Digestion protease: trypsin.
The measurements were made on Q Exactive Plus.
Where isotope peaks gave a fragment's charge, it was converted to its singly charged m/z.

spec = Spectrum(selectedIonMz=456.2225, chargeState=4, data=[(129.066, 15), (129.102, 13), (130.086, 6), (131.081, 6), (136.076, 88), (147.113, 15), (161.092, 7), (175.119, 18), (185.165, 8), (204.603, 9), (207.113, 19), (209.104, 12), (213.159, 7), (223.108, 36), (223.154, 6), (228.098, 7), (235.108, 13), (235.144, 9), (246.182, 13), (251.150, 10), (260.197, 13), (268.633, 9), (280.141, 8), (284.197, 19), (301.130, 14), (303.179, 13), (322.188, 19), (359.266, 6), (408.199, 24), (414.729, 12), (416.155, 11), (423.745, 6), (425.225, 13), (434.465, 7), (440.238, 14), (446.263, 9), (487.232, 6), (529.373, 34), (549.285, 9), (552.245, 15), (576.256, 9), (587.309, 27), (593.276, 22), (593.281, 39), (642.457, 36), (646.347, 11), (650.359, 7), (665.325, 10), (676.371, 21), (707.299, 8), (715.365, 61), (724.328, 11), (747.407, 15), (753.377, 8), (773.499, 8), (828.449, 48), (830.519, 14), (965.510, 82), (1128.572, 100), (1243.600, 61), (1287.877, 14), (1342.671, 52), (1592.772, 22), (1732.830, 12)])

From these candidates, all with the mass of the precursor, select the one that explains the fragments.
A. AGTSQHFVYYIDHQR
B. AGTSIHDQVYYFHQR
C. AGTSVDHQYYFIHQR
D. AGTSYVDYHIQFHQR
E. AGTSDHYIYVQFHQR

D, that is, AGTSYVDYHIQFHQR. In terms of matched b and y ions, the counts are 6 for A, 7 for B, 6 for C, 14 for D and 8 for E.

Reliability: very high
Peak assignments: 1128.572 (y8), 136.076 (immonium Y), 965.510 (y7), 715.365 (y5), 1243.600 (y9), 1342.671 (y10), 828.449 (y6), 587.309 (y4), 1592.772 (y12), 175.119 (y1), 129.066 (b2), 301.130 (int(YH)), 440.238 (y3), 303.179 (y2), 1732.830 (y14-H2O), 414.729 (y6++), 416.155 (int(DYH)), 251.150 (int(HI)), 753.377 (y11++), 223.154 (int(HI-CO))